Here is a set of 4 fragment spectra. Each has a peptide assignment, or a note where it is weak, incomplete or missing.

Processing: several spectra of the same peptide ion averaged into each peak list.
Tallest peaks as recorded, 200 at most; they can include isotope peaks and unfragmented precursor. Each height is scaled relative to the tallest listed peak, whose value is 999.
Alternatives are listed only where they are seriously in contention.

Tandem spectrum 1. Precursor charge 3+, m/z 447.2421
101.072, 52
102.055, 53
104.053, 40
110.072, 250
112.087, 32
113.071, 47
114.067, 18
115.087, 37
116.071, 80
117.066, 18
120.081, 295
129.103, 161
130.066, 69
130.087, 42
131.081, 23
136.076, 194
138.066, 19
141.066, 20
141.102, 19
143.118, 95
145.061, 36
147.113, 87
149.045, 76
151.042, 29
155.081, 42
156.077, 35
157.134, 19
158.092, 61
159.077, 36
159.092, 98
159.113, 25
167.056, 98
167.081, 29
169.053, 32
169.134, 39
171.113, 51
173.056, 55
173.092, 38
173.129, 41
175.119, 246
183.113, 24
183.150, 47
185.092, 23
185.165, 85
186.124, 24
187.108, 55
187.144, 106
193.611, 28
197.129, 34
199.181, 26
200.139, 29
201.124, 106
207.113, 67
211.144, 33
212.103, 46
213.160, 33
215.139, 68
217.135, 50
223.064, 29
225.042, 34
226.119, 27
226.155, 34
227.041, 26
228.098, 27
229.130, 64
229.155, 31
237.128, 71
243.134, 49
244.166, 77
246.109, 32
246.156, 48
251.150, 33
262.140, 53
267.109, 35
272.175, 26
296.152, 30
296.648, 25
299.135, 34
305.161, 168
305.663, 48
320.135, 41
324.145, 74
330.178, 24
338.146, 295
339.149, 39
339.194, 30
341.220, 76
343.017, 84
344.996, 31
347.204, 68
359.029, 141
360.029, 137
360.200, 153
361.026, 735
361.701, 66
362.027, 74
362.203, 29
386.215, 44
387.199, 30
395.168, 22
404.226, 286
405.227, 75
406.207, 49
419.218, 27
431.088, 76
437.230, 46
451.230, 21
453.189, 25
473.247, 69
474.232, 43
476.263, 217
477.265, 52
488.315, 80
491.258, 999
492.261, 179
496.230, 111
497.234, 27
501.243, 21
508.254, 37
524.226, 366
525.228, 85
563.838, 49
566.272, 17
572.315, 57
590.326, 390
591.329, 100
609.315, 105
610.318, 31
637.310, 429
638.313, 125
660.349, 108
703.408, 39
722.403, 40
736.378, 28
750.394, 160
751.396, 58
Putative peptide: AEHWIIVSGTAR
ID confidence: 0.99
Other contenders: none found
Peak assignments:
immonium E: 102.06
immonium H: 110.07
immonium R-NH3: 112.09
int SG-CO: 117.07
int GT-CO: 131.08
int GT-H2O: 141.07
int SG: 145.06
y_1-NH3: 158.09
int GT: 159.08
immonium W: 159.09
int VS-CO: 159.11
a_2: 173.09
y_1: 175.12
int IV-CO: 185.17
int VS: 187.11
y_4-H2O++: 193.61
int IV: 213.16
int SGT-H2O: 228.10
y_2-NH3: 229.13
y_5-H2O++: 237.13
int SGT: 246.11
y_2: 246.16
int EH: 267.11
int HW-CO: 296.15
b_3-H2O: 320.14
int HW: 324.15
y_3-NH3: 330.18
b_3: 338.15
b_3 isotope: 339.15
y_3: 347.20
y_4-H2O: 386.22
y_4-NH3: 387.20
y_4: 404.23
y_4 isotope: 405.23
int HWI: 437.23
int EHW: 453.19
y_5-H2O: 473.25
y_5-NH3: 474.23
y_5: 491.26
y_5 isotope: 492.26
a_4: 496.23
a_4 isotope: 497.23
b_4: 524.23
b_4 isotope: 525.23
int EHWI: 566.27
y_6-H2O: 572.32
y_6: 590.33
y_6 isotope: 591.33
a_5: 609.32
a_5 isotope: 610.32
b_5: 637.31
b_5 isotope: 638.31
y_7: 703.41
a_6: 722.40
b_6: 750.39
b_6 isotope: 751.40

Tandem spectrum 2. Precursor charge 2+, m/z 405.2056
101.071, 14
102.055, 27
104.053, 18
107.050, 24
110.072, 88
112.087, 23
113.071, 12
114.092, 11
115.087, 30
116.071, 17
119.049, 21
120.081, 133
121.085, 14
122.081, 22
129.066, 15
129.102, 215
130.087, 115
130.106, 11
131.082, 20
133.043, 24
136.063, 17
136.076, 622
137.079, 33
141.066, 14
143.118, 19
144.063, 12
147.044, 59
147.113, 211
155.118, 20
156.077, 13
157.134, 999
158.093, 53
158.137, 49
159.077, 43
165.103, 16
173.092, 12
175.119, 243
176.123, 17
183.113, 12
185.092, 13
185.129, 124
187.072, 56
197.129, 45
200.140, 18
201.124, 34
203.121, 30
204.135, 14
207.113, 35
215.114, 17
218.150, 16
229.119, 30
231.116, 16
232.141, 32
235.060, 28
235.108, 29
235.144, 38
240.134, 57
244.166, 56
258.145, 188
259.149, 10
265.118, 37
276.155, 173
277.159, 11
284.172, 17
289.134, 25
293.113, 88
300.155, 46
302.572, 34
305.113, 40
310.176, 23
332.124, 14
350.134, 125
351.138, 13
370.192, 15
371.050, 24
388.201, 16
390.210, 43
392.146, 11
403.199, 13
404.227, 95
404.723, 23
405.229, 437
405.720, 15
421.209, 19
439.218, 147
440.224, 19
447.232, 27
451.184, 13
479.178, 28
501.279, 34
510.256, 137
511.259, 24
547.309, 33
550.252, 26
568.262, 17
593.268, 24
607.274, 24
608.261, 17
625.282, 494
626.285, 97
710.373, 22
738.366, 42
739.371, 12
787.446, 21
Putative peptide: AIDAYEK
ID confidence: 0.99
Other contenders: none found
Peak assignments:
immonium E: 102.06
y_1-H2O: 129.10
y_1-NH3: 130.09
y_1-H2O isotope: 130.11
immonium Y: 136.08
immonium Y isotope: 137.08
y_1: 147.11
a_2: 157.13
a_2 isotope: 158.14
int DA-CO: 159.08
b_2: 185.13
int DA: 187.07
int ID-CO: 201.12
int AY-CO: 207.11
int ID: 229.12
int AY: 235.11
y_2-H2O: 258.15
y_2-H2O isotope: 259.15
int YE-CO: 265.12
y_2: 276.16
y_2 isotope: 277.16
int YE: 293.11
b_3: 300.16
int DAY: 350.13
int DAY isotope: 351.14
y_3-H2O: 421.21
y_3: 439.22
y_3 isotope: 440.22
int DAYE: 479.18
y_4: 510.26
y_4 isotope: 511.26
y_5-H2O: 607.27
y_5-NH3: 608.26
y_5: 625.28
y_5 isotope: 626.29
y_6: 738.37
y_6 isotope: 739.37

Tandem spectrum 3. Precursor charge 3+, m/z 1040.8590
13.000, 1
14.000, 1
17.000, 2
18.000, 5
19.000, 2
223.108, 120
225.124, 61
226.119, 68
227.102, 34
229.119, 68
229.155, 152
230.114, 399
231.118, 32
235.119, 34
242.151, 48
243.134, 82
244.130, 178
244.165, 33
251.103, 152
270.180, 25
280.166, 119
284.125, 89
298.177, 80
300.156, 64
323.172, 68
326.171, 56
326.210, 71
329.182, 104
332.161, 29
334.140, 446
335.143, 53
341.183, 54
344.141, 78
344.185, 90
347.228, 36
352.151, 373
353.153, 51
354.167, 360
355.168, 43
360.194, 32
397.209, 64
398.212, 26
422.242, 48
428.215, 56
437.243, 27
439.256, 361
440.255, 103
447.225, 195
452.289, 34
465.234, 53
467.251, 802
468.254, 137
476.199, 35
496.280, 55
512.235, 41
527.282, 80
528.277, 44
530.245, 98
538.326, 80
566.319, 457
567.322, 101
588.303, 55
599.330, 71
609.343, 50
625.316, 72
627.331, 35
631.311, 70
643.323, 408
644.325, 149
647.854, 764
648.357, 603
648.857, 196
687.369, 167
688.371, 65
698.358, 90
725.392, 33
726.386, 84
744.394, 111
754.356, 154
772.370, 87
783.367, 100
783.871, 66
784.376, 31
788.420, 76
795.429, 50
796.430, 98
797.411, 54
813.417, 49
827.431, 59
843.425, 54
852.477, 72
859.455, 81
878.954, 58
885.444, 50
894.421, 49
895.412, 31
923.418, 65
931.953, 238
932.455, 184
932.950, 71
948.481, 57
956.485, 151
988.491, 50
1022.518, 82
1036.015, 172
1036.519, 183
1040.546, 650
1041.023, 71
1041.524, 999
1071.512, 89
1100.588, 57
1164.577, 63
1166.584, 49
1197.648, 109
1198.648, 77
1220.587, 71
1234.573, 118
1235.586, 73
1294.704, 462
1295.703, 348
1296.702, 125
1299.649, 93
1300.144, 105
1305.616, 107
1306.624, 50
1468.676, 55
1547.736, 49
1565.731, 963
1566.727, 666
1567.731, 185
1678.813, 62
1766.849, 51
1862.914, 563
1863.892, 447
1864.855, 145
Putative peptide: ADLETPTAYN[+0.9840]TYTITGLPPGAIATPGADSLK
ID confidence: 0.90
Other contenders: none found
Peak assignments:
b_3: 300.16
y_7++: 344.19
y_3: 347.23
b_5-H2O: 512.24
b_5: 530.25
y_13++: 599.33
y_14++: 647.85
y_14++ isotope: 648.36
y_14++ 2nd isotope: 648.86
y_7: 687.37
y_7 isotope: 688.37
y_8: 788.42
y_9: 859.46
y_12: 1100.59
y_13: 1197.65
y_13 isotope: 1198.65
y_14: 1294.70
y_14 isotope: 1295.70
y_14 2nd isotope: 1296.70

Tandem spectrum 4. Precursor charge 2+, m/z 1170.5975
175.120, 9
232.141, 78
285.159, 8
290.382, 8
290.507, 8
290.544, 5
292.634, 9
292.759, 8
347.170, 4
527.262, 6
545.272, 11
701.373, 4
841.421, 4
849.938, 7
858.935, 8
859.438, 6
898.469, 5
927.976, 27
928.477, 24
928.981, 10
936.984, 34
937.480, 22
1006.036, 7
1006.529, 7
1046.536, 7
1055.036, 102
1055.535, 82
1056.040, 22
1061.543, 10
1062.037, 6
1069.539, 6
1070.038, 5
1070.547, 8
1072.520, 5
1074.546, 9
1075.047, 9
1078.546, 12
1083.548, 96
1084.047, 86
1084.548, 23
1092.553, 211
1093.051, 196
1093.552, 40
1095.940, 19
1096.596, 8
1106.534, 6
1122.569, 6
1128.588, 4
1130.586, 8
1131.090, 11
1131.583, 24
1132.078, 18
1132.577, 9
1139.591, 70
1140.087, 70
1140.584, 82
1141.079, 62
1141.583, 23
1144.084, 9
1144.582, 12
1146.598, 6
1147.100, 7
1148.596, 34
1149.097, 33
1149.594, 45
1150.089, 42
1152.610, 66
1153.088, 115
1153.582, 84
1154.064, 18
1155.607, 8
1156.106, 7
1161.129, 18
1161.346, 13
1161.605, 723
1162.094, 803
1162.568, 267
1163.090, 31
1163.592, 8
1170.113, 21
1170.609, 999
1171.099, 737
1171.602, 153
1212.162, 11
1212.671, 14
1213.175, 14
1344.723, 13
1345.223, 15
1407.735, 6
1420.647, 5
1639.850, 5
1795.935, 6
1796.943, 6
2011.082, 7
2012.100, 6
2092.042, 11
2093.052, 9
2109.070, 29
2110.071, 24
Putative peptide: ALGPEPMAAAYVQPSRRPTDGR
ID confidence: 0.60
Other contenders: something else (0.40)
Peak assignments:
y_1: 175.12
y_2: 232.14
y_3: 347.17
y_5-H2O: 527.26
y_5: 545.27
y_6: 701.37
b_17++: 898.47
y_17-H2O++: 927.98
y_17-H2O++ isotope: 928.48
y_17-H2O++ 2nd isotope: 928.98
y_17++: 936.98
y_17++ isotope: 937.48
b_20++: 1055.04
b_20++ isotope: 1055.54
b_20++ 2nd isotope: 1056.04
y_20-H2O++: 1069.54
y_20-H2O++ isotope: 1070.04
y_20-H2O++ 2nd isotope: 1070.55
b_11: 1072.52
b_21-H2O++: 1074.55
b_21-H2O++ isotope: 1075.05
y_20++: 1078.55
b_21++: 1083.55
b_21++ isotope: 1084.05
b_21++ 2nd isotope: 1084.55
p-H2O++: 1161.61
p-H2O++ isotope: 1162.09
p++: 1170.61
p++ isotope: 1171.10
p++ 2nd isotope: 1171.60
b_16: 1639.85
b_17: 1795.94
b_17 isotope: 1796.94
b_20-NH3: 2092.04
b_20-NH3 isotope: 2093.05
b_20: 2109.07
b_20 isotope: 2110.07

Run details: Sampled organism(s): Escherichia coli. Peptides were fragmented with HCD.